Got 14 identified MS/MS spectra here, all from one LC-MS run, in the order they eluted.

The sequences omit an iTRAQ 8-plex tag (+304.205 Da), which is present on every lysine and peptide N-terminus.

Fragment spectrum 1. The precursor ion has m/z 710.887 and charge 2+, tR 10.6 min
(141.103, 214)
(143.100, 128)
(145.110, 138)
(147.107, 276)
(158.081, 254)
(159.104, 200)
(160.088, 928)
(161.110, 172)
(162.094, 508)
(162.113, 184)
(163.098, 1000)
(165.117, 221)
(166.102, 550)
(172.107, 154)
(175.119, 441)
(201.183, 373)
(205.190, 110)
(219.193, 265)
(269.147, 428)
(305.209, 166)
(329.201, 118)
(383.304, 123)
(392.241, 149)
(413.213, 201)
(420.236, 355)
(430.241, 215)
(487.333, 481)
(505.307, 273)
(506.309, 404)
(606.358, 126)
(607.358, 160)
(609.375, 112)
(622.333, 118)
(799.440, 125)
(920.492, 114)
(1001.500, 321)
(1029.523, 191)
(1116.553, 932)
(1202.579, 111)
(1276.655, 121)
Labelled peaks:
175.119: y1 +R
430.241: y4 +PGT
799.440: y8
1029.523: y10 +TE
392.241: b1 +S
622.333: b3 +TE
920.492: b6 +VQA
413.213: y4-NH3
305.209: intact tag
Shortlist:
1. STEVQAAPGTR - 90%
Mods: only the fixed ones; Explained intensity: 15%; Bond coverage: 5 of 10; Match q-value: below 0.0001; Protein: Sperm associated antigen 9a (A0A3Q1FVB8); Protein positions: 122-132; Order not shown by the fragments: T2-E3, V4-A6, P8-T10

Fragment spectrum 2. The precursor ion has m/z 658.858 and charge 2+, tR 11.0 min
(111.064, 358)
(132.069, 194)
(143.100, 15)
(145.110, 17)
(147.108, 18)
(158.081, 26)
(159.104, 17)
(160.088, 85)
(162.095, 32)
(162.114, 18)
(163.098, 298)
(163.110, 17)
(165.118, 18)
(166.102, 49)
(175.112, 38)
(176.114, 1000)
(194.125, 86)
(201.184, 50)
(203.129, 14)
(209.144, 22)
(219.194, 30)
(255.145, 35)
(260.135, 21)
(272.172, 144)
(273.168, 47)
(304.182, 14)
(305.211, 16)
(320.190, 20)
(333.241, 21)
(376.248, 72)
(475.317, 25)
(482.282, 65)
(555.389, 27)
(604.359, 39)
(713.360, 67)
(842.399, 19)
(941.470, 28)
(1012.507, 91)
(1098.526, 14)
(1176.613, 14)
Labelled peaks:
272.172: y2 +PR
713.360: y7
842.399: y8 +E
941.470: y9 +V
376.248: b1 +A
475.317: b2 +V
604.359: b3 +E
255.145: y2-NH3
305.211: intact tag
Shortlist:
1. AVEPASGEPR - 90%
Mods: only the fixed ones; Explained intensity: 14%; Bond coverage: 4 of 9; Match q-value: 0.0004; Order not shown by the fragments: P4-E8, P9-R10

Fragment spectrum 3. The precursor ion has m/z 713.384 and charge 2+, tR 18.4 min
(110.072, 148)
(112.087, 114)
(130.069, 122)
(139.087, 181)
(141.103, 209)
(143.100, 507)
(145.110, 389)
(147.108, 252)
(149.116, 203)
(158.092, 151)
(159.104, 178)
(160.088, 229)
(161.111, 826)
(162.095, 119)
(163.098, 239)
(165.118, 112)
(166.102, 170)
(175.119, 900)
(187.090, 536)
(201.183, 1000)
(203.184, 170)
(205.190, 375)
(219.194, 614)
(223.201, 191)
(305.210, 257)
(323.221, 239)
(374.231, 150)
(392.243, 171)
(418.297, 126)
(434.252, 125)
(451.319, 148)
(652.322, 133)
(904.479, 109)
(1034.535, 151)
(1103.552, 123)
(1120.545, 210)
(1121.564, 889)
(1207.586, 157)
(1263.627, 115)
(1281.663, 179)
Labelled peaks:
175.119: y1 +R
1034.535: y9
392.243: b1 +S
652.322: b3 +ME
158.092: y1-NH3
112.087: R-NH3 immonium
305.210: intact tag
Shortlist:
1. SMEVSTQLAR - 90%
Mods: only the fixed ones; Explained intensity: 17%; Bond coverage: 3 of 9; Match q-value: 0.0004; Order not shown by the fragments: M2-E3, V4-A9

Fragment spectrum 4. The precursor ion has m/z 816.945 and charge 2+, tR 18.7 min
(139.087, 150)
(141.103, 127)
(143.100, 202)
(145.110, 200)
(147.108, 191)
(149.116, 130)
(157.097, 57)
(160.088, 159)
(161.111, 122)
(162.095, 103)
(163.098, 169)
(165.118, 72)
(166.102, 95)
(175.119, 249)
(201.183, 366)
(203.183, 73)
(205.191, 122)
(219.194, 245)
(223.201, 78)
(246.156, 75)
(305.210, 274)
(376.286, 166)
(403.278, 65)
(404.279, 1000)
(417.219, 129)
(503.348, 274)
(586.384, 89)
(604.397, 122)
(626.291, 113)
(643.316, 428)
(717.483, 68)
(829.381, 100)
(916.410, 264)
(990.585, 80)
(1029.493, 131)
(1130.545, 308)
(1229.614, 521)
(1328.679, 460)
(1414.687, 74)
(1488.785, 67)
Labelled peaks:
175.119: y1 +R
417.219: y3 +QN
643.316: y5 +PE
829.381: y7 +GE
916.410: y8 +S
1029.493: y9 +I
1130.545: y10 +T
1229.614: y11 +V
404.279: b1 +V
503.348: b2 +V
604.397: b3 +T
717.483: b4 +I
990.585: b7 +SGE
626.291: y5-NH3
586.384: b3-H2O
376.286: a1
305.210: intact tag
Shortlist:
1. VVTISGEPEQNR - 99%
Mods: only the fixed ones; Explained intensity: 56%; Bond coverage: 8 of 11; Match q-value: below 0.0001; Order not shown by the fragments: G6-E7, P8-E9, Q10-N11

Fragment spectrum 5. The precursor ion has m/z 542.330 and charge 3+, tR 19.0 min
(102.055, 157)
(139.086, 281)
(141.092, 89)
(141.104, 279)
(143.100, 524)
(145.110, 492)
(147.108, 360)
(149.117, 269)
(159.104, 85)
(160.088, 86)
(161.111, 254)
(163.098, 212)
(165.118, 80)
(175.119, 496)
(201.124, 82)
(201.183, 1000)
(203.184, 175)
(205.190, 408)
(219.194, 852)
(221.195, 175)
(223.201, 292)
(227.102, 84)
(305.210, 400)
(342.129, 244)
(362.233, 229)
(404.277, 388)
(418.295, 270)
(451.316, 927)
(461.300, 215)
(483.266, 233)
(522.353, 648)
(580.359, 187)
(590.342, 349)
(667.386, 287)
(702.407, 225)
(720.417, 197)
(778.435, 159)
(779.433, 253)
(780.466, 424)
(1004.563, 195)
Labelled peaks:
451.316: y1 +K
522.353: y2 +A
404.277: b1 +V
720.417: b5
1004.563: b8 +LGN
702.407: b5-H2O
305.210: intact tag
Shortlist:
1. VTGGTLGNVAK - 98%
Mods: only the fixed ones; Explained intensity: 24%; Bond coverage: 5 of 10; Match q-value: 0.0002; Order not shown by the fragments: T2-T5, L6-N8

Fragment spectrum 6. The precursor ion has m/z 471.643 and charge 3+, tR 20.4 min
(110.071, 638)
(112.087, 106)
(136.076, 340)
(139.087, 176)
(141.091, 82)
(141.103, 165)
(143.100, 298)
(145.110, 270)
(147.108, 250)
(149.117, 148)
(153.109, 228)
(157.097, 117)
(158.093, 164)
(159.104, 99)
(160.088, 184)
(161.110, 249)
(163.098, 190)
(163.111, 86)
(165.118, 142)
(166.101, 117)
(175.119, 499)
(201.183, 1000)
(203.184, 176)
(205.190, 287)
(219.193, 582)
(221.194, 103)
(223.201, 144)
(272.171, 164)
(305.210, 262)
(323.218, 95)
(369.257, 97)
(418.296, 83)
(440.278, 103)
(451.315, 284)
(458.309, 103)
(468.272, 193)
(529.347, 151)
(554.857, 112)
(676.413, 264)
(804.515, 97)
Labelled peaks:
175.119: y1 +R
458.309: y4 +LLG
529.347: y5 +A
676.413: y6 +F
369.257: b1(2+) +K
158.093: y1-NH3
112.087: R-NH3 immonium
305.210: intact tag
Shortlist:
1. KFALLGR - 90%
Mods: only the fixed ones; Explained intensity: 19%; Bond coverage: 4 of 6; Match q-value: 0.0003; Order not shown by the fragments: L4-G6

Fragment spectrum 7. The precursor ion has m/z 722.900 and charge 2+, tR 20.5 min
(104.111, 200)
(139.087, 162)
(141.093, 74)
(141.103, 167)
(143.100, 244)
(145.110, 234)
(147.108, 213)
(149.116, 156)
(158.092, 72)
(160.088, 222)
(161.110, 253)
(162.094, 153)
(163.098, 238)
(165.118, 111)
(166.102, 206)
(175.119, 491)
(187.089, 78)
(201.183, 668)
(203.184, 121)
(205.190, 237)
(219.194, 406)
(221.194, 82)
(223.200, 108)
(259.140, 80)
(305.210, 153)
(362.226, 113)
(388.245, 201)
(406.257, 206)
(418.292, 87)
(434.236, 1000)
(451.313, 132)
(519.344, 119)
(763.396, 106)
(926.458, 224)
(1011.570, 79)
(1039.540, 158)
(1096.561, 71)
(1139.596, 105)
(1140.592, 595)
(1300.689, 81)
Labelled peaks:
175.119: y1 +R
434.236: y4 +GTT
763.396: y7 +TID
926.458: y8 +Y
1039.540: y9 +I
406.257: b1 +T
519.344: b2 +I
1011.570: b6
158.092: y1-NH3
259.140: y2-NH3
305.210: intact tag
Shortlist:
1. TIYTIDGTTR - 99%
Mods: only the fixed ones; Explained intensity: 32%; Bond coverage: 5 of 9; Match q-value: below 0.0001; Order not shown by the fragments: T4-D6, G7-T9

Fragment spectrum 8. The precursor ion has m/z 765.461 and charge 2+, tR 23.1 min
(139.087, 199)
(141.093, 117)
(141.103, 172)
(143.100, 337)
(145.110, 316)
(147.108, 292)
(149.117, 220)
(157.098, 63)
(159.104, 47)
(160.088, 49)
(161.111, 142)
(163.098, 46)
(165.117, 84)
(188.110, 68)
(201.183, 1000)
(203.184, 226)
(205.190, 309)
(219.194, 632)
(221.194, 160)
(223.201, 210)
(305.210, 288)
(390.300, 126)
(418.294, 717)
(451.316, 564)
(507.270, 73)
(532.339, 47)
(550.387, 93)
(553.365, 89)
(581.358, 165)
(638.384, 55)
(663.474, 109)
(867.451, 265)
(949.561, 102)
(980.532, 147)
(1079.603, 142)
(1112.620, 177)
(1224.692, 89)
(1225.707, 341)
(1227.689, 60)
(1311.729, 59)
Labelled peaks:
451.316: y1 +K
550.387: y2 +V
663.474: y3 +L
949.561: y7
1112.620: y8 +Y
418.294: b1 +L
581.358: b2 +Y
638.384: b3 +G
867.451: b6 +GGD
980.532: b7 +L
1079.603: b8 +V
390.300: a1
553.365: a2
305.210: intact tag
Shortlist:
1. LYGGGDLVK - 99%
Mods: only the fixed ones; Explained intensity: 36%; Bond coverage: 6 of 8; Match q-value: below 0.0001; Protein: ATP synthase-coupling factor 6, mitochondrial (A0A3Q1G577); Protein positions: 83-91; Order not shown by the fragments: G4-D6

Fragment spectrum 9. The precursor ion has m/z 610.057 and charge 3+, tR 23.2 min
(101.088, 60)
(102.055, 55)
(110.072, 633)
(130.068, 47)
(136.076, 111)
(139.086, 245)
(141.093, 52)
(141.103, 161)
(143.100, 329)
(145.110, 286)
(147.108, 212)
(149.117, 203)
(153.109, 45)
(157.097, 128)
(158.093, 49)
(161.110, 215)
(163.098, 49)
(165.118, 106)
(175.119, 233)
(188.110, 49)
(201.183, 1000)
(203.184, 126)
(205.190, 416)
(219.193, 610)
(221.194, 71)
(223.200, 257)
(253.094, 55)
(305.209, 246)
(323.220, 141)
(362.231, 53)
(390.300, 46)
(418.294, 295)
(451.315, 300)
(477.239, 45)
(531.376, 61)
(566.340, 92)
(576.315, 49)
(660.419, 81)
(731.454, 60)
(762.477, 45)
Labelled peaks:
451.315: y1 +K
566.340: y2 +D
418.294: b1 +I
531.376: b2 +L
660.419: b3 +E
731.454: b4 +A
390.300: a1
102.055: E immonium
305.209: intact tag
Shortlist:
1. ILEAVKDK - 90%
Mods: only the fixed ones; Explained intensity: 17%; Bond coverage: 6 of 7; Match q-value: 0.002; Order not shown by the fragments: V5-K6

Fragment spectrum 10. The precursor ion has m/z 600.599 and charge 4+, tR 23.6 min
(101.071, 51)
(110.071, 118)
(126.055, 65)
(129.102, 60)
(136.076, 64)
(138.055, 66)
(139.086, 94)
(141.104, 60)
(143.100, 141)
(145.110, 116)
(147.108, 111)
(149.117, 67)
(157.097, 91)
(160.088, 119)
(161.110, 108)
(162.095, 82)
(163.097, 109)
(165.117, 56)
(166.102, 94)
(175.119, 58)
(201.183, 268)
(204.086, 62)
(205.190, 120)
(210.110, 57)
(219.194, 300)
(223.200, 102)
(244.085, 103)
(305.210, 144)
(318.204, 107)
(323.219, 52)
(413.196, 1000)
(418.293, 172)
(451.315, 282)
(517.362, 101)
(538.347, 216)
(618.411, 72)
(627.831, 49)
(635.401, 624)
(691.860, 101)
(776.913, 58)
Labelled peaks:
451.315: y1 +K
538.347: y2 +S
635.401: y3 +P
318.204: y3(2+)
418.293: b1 +L
517.362: b2 +V
618.411: b3 +T
627.831: b9(2+)
691.860: b10(2+) +Q
776.913: b12(2+) +IG
101.071: Q immonium
110.071: H immonium
305.210: intact tag
Shortlist:
1. LVTPHGESEQIGVIPSK - 99%
Mods: only the fixed ones; Explained intensity: 37%; Bond coverage: 9 of 16; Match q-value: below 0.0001; Order not shown by the fragments: P4-E9, I11-G12, V13-I14

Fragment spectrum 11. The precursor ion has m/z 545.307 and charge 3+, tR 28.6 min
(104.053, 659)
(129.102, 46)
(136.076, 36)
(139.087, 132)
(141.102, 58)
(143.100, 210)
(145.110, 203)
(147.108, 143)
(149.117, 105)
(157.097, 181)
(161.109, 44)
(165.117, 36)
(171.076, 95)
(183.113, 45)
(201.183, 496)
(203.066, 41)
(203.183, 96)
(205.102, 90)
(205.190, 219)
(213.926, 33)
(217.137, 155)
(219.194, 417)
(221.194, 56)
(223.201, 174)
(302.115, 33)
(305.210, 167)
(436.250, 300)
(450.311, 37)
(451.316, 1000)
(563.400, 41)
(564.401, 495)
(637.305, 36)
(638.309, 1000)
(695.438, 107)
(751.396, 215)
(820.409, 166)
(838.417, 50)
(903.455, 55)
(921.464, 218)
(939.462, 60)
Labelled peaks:
451.316: y1 +K
564.401: y2 +L
695.438: y3 +M
436.250: b1 +M
638.309: b3 +SD
751.396: b4 +I
838.417: b5 +S
939.462: b6 +T
820.409: b5-H2O
921.464: b6-H2O
203.066: SD internal
104.053: M immonium
305.210: intact tag
Shortlist:
1. MSDISTMLK - 99%
Mods: only the fixed ones; Explained intensity: 58%; Bond coverage: 7 of 8; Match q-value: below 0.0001; Protein: Apolipoprotein Eb (A0A3Q1F5C2); Protein positions: 197-205; Order not shown by the fragments: S2-D3

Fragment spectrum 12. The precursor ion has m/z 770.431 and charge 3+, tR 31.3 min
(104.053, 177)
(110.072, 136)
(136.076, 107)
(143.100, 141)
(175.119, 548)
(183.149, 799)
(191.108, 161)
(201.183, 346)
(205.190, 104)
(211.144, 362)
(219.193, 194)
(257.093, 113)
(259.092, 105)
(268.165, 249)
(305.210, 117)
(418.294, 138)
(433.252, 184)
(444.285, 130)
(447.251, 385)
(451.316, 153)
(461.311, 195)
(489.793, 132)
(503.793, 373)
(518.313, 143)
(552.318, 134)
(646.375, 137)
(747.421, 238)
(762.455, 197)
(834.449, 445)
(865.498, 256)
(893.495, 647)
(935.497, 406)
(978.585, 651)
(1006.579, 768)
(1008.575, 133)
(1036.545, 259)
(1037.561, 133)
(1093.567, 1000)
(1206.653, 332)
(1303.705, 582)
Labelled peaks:
175.119: y1 +R
518.313: y4 +MVL
646.375: y5 +Q
747.421: y6 +T
834.449: y7 +S
935.497: y8 +T
1036.545: y9 +T
1093.567: y10 +G
1206.653: y11 +L
1303.705: y12 +P
461.311: b1 +R
762.455: b4 +PGF
893.495: b5 +M
447.251: b5(2+)
1006.579: b6 +L
503.793: b6(2+)
552.318: b7(2+) +P
865.498: a5
978.585: a6
183.149: LP-CO internal
211.144: LP internal
268.165: PLG internal
104.053: M immonium
Shortlist:
1. RPGFMLPLGTTSTQMVLR - 99%
Mods: only the fixed ones; Explained intensity: 79%; Bond coverage: 13 of 17; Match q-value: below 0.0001; Order not shown by the fragments: P2-F4, M15-L17

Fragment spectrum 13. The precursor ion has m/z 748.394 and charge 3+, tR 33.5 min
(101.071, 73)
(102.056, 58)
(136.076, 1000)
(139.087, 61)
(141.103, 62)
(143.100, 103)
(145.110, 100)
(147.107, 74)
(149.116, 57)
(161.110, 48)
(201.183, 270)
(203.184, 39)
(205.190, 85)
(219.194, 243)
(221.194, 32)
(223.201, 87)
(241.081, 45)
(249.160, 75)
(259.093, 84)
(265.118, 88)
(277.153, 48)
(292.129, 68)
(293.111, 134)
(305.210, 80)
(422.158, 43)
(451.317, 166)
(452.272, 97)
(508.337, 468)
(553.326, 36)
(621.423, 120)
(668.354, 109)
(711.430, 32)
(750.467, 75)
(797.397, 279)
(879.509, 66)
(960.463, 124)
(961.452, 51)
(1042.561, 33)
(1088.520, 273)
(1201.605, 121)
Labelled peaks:
451.317: y1 +K
508.337: y2 +G
621.423: y3 +L
750.467: y4 +E
879.509: y5 +E
1042.561: y6 +Y
553.326: b2 +FT
668.354: b3 +D
797.397: b4 +E
960.463: b5 +Y
1088.520: b6 +Q
1201.605: b7 +L
241.081: EE-H2O internal
249.160: LY-CO internal
259.093: EE internal
265.118: EY-CO internal
277.153: LY internal
292.129: YQ internal
293.111: EY internal
422.158: YEE internal
101.071: Q immonium
102.056: E immonium
136.076: Y immonium
305.210: intact tag
Shortlist:
1. FTDEYQLYEELGK - 99%
Mods: only the fixed ones; Explained intensity: 72%; Bond coverage: 11 of 12; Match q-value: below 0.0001; Order not shown by the fragments: F1-T2

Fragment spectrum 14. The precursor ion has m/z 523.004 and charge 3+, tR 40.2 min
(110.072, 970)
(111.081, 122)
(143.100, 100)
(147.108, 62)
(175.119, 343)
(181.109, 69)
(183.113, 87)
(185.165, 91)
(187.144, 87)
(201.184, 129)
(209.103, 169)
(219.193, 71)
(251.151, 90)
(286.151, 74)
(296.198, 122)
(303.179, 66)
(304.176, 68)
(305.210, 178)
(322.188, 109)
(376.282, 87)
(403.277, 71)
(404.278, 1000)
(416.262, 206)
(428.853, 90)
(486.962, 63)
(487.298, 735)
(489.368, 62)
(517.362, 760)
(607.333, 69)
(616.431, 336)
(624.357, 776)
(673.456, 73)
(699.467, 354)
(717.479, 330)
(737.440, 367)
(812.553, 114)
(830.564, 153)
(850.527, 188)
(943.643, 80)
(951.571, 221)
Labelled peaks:
175.119: y1 +R
303.179: y2 +Q
416.262: y3 +L
487.298: y4 +A
624.357: y5 +H
737.440: y6 +L
850.527: y7 +L
951.571: y8 +T
404.278: b1 +V
517.362: b2 +L
616.431: b3 +V
717.479: b4 +T
830.564: b5 +L
943.643: b6 +L
286.151: y2-NH3
607.333: y5-NH3
699.467: b4-H2O
812.553: b5-H2O
376.282: a1
489.368: a2
181.109: HA-CO internal
209.103: HA internal
251.151: LH internal
322.188: LHA internal
110.072: H immonium
305.210: intact tag
Shortlist:
1. VLVTLLHALQR - 99%
Mods: only the fixed ones; Explained intensity: 86%; Bond coverage: 10 of 10; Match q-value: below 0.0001; Order not shown by the fragments: none

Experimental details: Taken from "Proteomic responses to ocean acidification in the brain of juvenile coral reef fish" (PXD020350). Species: Acanthochromis polyacanthus. The study examines how elevated CO2 (short-term, long-term developmental and inter-generational exposure) affects the brain proteome of 5-week-old juvenile spiny damselfish whose parents were either behaviourally sensitive or tolerant to elevated CO2. Pools of three brains per treatment and parental phenotype were labelled with iTRAQ 8-plex, giving two experiments (two family lines) each mixing four CO2 treatments for two parental phenotypes. The enzyme used for digestion was trypsin. Mass spectrometer used: Q Exactive HF.